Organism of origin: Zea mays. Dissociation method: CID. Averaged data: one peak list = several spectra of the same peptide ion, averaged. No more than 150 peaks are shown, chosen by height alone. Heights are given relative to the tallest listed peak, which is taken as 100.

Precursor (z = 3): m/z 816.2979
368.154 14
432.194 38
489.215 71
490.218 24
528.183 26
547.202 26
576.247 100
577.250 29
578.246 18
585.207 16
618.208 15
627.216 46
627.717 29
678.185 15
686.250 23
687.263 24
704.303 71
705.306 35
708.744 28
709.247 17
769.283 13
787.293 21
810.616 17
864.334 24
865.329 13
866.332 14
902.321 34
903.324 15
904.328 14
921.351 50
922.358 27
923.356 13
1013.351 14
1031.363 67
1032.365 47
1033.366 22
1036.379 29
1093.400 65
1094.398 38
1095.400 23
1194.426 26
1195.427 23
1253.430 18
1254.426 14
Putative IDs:
1) FGYC[Carbamidomethyl]GTTDEYC[Carbamidomethyl]GDGC[Carbamidomethyl]QSGPC[Carbamidomethyl]R 99%
Modified residues: carbamidomethylation on C4, carbamidomethylation on C11, carbamidomethylation on C15 and carbamidomethylation on C20
Elemental formula: C97H139N29O38S4
Monoisotopic mass: 2445.8719 Da
Bonds covered: 16 of 20
Protein's organism: Zea mays
Ion assignments:
mz,ion
368.154,b3
432.194,y3
489.215,y4
490.218,y4 iso1
528.183,b4
547.202,y10²⁺
576.247,y5
577.250,y5 iso1
578.246,y5 iso2
585.207,b5
618.208,y11-H2O²⁺
627.216,y11²⁺
627.717,y11²⁺ iso1
686.250,b6
704.303,y6
705.306,y6 iso1
708.744,y12²⁺
709.247,y12²⁺ iso1
769.283,b7-H2O
787.293,b7
810.616,parent-NH3³⁺
864.334,y7
865.329,y7 iso1
866.332,y7 iso2
902.321,b8
903.324,b8 iso1
904.328,b8 iso2
921.351,y8
922.358,y8 iso1
923.356,y8 iso2
1013.351,b9-H2O
1031.363,b9
1032.365,b9 iso1
1033.366,b9 iso2
1036.379,y9
1093.400,y10
1094.398,y10 iso1
1095.400,y10 iso2
1194.426,b10
1195.427,b10 iso1
1253.430,y11
1254.426,y11 iso1